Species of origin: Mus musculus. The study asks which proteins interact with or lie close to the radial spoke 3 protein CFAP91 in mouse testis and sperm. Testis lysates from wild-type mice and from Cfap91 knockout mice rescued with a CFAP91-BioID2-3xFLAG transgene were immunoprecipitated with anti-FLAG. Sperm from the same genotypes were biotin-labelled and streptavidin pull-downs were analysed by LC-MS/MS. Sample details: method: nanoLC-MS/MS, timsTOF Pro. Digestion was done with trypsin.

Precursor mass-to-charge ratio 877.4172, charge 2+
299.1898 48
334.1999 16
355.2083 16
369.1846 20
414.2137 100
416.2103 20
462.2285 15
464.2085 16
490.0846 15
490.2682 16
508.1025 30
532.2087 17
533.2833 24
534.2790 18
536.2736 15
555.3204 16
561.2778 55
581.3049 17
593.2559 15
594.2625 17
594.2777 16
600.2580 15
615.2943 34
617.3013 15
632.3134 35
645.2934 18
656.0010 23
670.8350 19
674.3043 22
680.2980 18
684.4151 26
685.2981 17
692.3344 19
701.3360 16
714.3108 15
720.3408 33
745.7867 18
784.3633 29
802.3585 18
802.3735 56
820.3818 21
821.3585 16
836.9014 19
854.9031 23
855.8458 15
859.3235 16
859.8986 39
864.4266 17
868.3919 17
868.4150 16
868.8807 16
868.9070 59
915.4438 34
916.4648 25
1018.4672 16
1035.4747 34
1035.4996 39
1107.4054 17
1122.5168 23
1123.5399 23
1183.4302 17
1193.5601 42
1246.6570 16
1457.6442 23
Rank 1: (+57.02)-LQDFASTIEVMEEGK, 70%
Peak identities:
299.1898 48 none
334.1999 16 none
355.2083 16 none
369.1846 20 none
414.2137 100 none
416.2103 20 none
462.2285 15 y4
464.2085 16 none
490.0846 15 none
490.2682 16 none
508.1025 30 none
532.2087 17 none
533.2833 24 none
534.2790 18 none
536.2736 15 none
555.3204 16 none
561.2778 55 b4
581.3049 17 none
593.2559 15 y5
594.2625 17 none
594.2777 16 none
600.2580 15 none
615.2943 34 none
617.3013 15 none
632.3134 35 b5
645.2934 18 none
656.0010 23 none
670.8350 19 y12++
674.3043 22 none
680.2980 18 none
684.4151 26 none
685.2981 17 none
692.3344 19 y6
701.3360 16 b6-H2O
714.3108 15 none
720.3408 33 none
745.7867 18 none
784.3633 29 none
802.3585 18 none
802.3735 56 b7-H2O
820.3818 21 b7
821.3585 16 y7
836.9014 19 none
854.9031 23 none
855.8458 15 none
859.3235 16 none
859.8986 39 none
864.4266 17 none
868.3919 17 none
868.4150 16 parent-H2O++
868.8807 16 none
868.9070 59 parent-NH3++
915.4438 34 b8-H2O
916.4648 25 none
1018.4672 16 y9-NH3
1035.4747 34 none
1035.4996 39 y9
1107.4054 17 none
1122.5168 23 y10
1123.5399 23 none
1183.4302 17 none
1193.5601 42 y11
1246.6570 16 none
1457.6442 23 none